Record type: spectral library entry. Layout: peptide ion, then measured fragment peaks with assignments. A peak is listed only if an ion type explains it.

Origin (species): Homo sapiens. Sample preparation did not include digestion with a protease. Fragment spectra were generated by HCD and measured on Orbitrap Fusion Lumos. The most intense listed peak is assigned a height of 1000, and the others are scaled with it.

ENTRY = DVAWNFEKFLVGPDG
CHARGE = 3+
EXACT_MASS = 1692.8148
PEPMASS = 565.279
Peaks
120.081 ... 221 [immonium F]
127.087 ... 165 [int. GP-28]
155.081 ... 125 [int. GP]
159.092 ... 130 [immonium W]
187.108 ... 1000 [a_2]
191.066 ... 46 [y_2]
213.087 ... 168 [int. PD]
215.102 ... 271 [b_2]
230.128 ... 76 [int. AW-28]
258.123 ... 122 [int. AW]
270.108 ... 352 [y_3-18]
286.139 ... 88 [b_3]
288.119 ... 354 [y_3]
301.129 ... 45 [int. WN]
327.129 ... 83 [y_4-18]
345.140 ... 368 [y_4]
372.166 ... 53 [int. AWN]
444.205 ... 52 [y_5]
488.322 ... 49 [int. KFLV]
733.330 ... 43 [b_6]
832.455 ... 42 [y_8]
862.371 ... 41 [b_7]
961.496 ... 38 [y_9]
1137.534 ... 150 [b_9]
1250.615 ... 51 [b_10]
Match confidence: 99%

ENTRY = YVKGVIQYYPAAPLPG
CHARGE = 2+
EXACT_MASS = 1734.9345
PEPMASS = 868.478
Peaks
115.087 ... 37 [int. AA-28]
136.076 ... 258 [immonium Y]
141.102 ... 50 [int. PA-28]
143.082 ... 19 [int. AA]
155.082 ... 32 [y_2-18]
169.097 ... 99 [int. PA]
173.092 ... 1000 [y_2]
183.149 ... 95 [int. PL-28]
186.124 ... 17 [int. KG]
211.144 ... 66 [int. PL]
235.144 ... 18 [a_2]
240.134 ... 130 [int. PAA]
242.150 ... 24 [int. IQ]
282.181 ... 24 [int. APL]
286.176 ... 29 [y_3]
337.187 ... 22 [int. PAAP]
383.229 ... 65 [y_4]
398.277 ... 24 [int. KGVI]
405.215 ... 18 [int. IQY]
450.271 ... 70 [int. PAAPL]
454.266 ... 26 [y_5]
547.325 ... 39 [b_5]
622.359 ... 57 [y_7]
660.411 ... 37 [b_6]
785.422 ... 22 [y_8]
788.470 ... 46 [b_7]
951.535 ... 79 [b_8]
1097.577 ... 21 [b_9-17]
1114.594 ... 159 [b_9]
1282.690 ... 28 [b_11]
1325.734 ... 22 [a_12]
1353.723 ... 109 [b_12]
1563.860 ... 50 [b_14]
1564.863 ... 54 [b_14 iso1]
Match confidence: 99%

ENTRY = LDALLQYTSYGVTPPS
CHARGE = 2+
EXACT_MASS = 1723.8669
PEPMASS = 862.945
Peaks
136.075 ... 86 [immonium Y]
167.118 ... 11 [int. PP-28]
171.113 ... 39 [int. TP-28]
185.092 ... 15 [y_2-18]
195.113 ... 38 [int. PP]
199.107 ... 36 [int. TP]
201.123 ... 22 [a_2]
203.102 ... 335 [y_2]
229.118 ... 27 [b_2]
242.149 ... 26 [int. LQ]
282.145 ... 20 [b_3-18]
300.155 ... 1000 [b_3]
355.234 ... 12 [int. LLQ]
385.245 ... 22 [a_4]
401.203 ... 66 [y_4]
413.239 ... 70 [b_4]
498.329 ... 13 [a_5]
526.324 ... 21 [b_5]
654.380 ... 29 [b_6]
817.451 ... 30 [b_7]
918.493 ... 11 [b_8]
Match confidence: 99%